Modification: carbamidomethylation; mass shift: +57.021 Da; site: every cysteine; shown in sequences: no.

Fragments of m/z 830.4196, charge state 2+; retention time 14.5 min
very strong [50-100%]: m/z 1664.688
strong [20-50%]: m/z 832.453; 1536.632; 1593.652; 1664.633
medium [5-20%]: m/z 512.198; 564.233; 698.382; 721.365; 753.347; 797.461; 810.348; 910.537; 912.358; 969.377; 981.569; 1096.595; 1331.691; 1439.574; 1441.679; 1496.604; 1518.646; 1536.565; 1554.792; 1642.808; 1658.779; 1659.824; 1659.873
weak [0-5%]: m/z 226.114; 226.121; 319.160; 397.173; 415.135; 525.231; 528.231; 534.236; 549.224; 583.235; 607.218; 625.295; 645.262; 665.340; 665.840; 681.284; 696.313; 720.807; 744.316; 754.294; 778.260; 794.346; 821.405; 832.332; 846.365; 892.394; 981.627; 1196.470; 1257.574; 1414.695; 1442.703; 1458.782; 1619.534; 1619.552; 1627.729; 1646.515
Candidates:
- GGSTAKPVVIADCGQLS	fairly high, 90%
Mods: only the fixed ones; Mass error: -3.1 ppm; Bond coverage: 8 of 16; Protein match: Peptidyl-prolyl cis-trans isomerase (Os02g0121300, A0A0P0VE12); Position in protein: 156-172
Assigned peaks: 698.382 b_8; 721.365 b_15 2+; 797.461 b_9; 821.405 prec-H2O 2+; 846.365 y_8-NH3; 910.537 b_10; 981.569 b_11; 1096.595 b_12; 1458.782 y_14; 1554.792 b_16

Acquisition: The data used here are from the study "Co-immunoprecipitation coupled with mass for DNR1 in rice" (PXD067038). The analysed material came from Oryza sativa. Sample details: strain: Zhonghua 11; genotype: pAct::DNR1-Flag transgenic; treatment: anti-Flag co-immunoprecipitation of DNR1-Flag; extract: anti-Flag immunoprecipitate, gel band. Protein cleavage by trypsin. Spectra were recorded on autoflex using CID fragmentation.